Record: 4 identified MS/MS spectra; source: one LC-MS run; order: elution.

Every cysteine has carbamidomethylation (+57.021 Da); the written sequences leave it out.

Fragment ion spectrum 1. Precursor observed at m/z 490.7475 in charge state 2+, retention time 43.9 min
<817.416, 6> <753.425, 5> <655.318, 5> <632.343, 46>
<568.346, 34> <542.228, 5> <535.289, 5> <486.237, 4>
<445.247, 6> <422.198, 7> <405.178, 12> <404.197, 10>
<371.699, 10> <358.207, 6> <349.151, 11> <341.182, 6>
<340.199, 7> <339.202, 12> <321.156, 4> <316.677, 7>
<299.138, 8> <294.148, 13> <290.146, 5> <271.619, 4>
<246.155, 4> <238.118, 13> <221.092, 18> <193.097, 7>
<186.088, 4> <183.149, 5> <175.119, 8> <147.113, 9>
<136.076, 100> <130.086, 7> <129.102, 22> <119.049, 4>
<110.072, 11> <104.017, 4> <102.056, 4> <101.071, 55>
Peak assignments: y1 +K = 147.113 | y2 +M(+15.99) = 294.148 | y4 +IQ = 535.289 | y5 +P = 632.343 | y5++ = 316.677 | y7 +GQ = 817.416 | b2 +YG = 221.092 | b3 +Q = 349.151 | y1-H2O = 129.102 | y1-NH3 = 130.086 | y3-CH4SO = 358.207 | y3-H2O = 404.197 | y3-NH3 = 405.178 | y5-CH4SO = 568.346 | y7-CH4SO = 753.425 | a2 = 193.097 | a3 = 321.156 | internal-GQ = 186.088 | internal-QPI = 339.202 | internal-PIQM(+15.99) = 486.237 | imm. Q = 101.071 | imm. Y = 136.076
Proposed sequence: YGQPIQM(+15.99)K
Match confidence: high
Theoretical neutral mass: 979.4797 Da
Share of listed intensity explained: 77%
Stretches of unproven order: I5-Q6

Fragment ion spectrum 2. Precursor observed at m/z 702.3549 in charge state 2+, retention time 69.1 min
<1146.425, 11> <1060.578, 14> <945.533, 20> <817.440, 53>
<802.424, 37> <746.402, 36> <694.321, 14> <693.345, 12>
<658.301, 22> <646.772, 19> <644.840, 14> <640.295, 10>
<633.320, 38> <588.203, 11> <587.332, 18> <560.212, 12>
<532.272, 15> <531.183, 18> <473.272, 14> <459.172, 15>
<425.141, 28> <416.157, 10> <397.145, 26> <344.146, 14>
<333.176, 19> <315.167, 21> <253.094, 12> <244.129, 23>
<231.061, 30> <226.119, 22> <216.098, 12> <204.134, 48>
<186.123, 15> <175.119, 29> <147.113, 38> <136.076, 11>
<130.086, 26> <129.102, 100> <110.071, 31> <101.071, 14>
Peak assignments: y1 +K = 147.113 | y2 +G = 204.134 | y3 +E = 333.176 | y5 +AQ = 532.272 | y6 +T = 633.320 | y7 +I = 746.402 | y8 +A = 817.440 | y9 +K = 945.533 | y9++ = 473.272 | y11++ +LD = 587.332 | y12++ +D = 644.840 | b2 +DD = 231.061 | b3 +L = 344.146 | b4 +D = 459.172 | b6 +KA = 658.301 | y1-H2O = 129.102 | y1-NH3 = 130.086 | y2-H2O = 186.123 | y3-H2O = 315.167 | b6-H2O = 640.295 | precursor-H2O++ = 693.345 | internal-DK = 244.129 | imm. Q = 101.071
Proposed sequence: DDLDKAITAQEGK
Match confidence: high
Theoretical neutral mass: 1402.6940 Da
Share of listed intensity explained: 66%
Stretches of unproven order: A9-Q10

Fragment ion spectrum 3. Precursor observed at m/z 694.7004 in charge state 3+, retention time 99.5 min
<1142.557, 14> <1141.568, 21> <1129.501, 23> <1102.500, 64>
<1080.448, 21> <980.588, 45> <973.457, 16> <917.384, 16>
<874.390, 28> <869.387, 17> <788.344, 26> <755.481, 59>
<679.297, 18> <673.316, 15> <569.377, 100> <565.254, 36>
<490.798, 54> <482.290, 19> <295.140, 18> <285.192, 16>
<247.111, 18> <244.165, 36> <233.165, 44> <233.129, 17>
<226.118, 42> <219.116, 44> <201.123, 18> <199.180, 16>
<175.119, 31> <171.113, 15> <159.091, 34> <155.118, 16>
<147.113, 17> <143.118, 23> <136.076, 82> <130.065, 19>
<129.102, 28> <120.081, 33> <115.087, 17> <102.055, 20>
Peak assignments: y1 +R = 175.119 | y5 = 569.377 | y5++ = 285.192 | y7 +SV = 755.481 | y9 +PQ = 980.588 | y9++ = 490.798 | b2 +LS = 201.123 | b8 = 874.390 | b9 +V = 973.457 | b10 +E = 1102.500 | y9-NH3++ = 482.290 | imm. E = 102.055
Proposed sequence: LSN(+0.98)GRTEDVEPQSVPLLAR
Match confidence: fairly high
Theoretical neutral mass: 2081.0753 Da
Share of listed intensity explained: 39%
Stretches of unproven order: L1-S2, N3-D8, P11-Q12, S13-V14, P15-A18

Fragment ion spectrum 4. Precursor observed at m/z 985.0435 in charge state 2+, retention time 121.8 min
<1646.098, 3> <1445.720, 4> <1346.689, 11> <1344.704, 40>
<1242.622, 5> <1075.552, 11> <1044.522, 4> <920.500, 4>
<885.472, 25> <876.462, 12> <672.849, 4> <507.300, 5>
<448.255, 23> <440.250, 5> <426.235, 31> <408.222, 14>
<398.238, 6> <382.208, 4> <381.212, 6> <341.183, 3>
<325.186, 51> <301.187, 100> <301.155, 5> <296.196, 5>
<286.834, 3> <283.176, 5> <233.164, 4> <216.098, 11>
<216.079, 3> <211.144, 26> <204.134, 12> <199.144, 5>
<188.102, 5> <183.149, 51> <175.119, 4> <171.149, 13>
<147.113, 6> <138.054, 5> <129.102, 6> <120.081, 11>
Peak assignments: y1 +K = 147.113 | y2 +G = 204.134 | y3 +P = 301.187 | y4 +F = 448.255 | y13 = 1344.704 | y17++ = 885.472 | b2 +VV = 199.144 | b3 +P = 296.196 | y1-H2O = 129.102 | y3-H2O = 283.176 | y17-H2O++ = 876.462 | a2 = 171.149 | internal-PI-CO = 183.149 | internal-NT-CO = 188.102 | internal-PI = 211.144 | internal-NT = 216.098 | internal-PIN = 325.186 | internal-PTAA = 341.183 | internal-PINT = 426.235 | internal-PTAAV = 440.250 | imm. F = 120.081
Proposed sequence: VVPINTPTAAVDQTLFPGK selected as M+1
Match confidence: fairly high
Theoretical neutral mass: 1967.0728 Da
Share of listed intensity explained: 81%
Stretches of unproven order: I4-T6, P7-L15

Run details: The sample was obtained from Homo sapiens. Sample conditions: strain: primary erythroid progenitor (CFU-E) cells; material: whole cell lysate; clinical group: healthy donor; treatment: unstimulated, growth factor deprived; method: label-free LC-MS/MS, Q Exactive. enzyme=trypsin. Fragment ions were generated by HCD.